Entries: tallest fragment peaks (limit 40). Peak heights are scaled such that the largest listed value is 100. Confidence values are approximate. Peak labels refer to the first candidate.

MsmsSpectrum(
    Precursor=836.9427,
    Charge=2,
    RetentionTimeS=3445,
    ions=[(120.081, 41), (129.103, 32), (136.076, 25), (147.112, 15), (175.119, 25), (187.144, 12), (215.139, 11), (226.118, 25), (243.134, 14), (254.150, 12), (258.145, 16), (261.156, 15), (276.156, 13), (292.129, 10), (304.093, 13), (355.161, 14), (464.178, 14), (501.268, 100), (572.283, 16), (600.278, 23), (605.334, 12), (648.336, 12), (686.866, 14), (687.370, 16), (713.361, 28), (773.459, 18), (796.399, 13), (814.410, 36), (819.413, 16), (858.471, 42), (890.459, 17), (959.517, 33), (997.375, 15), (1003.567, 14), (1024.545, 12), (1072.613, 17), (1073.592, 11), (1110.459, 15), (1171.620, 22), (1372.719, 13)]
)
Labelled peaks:
  120.08 imm. F
  129.10 y1-H2O
  147.11 y1
  187.14 internal-LT-CO
  215.14 internal-LT
  226.12 internal-PQ
  258.15 y2-H2O
  276.16 y2
  355.16 internal-PQE
  501.27 y4
  572.28 a5
  600.28 b5
  605.33 y10++
  648.34 y5
  713.36 b6
  796.40 b7-H2O
  814.41 b7
  858.47 y7
  959.52 y8
  1024.55 b9
  1072.61 y9
  1171.62 b10
Candidate: VSFEHLTPLFPQEK isolated at M+1, probability 0.90
Matched intensity: 66%
Bond coverage: 8 of 13
Neutral mass: 1671.871 Da (M+1 peak)

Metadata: Organism(s): Maribacter sp. MAR_2009_72. Experimental condition: strain: MAR_2009_72 (DSM 29384); material: cells; medium: HaHa_100V with 0.3 g/L casamino acids; treatment: galactose; dose: 2 g/L; time: harvest at OD600 0.25. Enzymatic digestion was performed using trypsin. Spectra were recorded on Q Exactive HF using HCD fragmentation.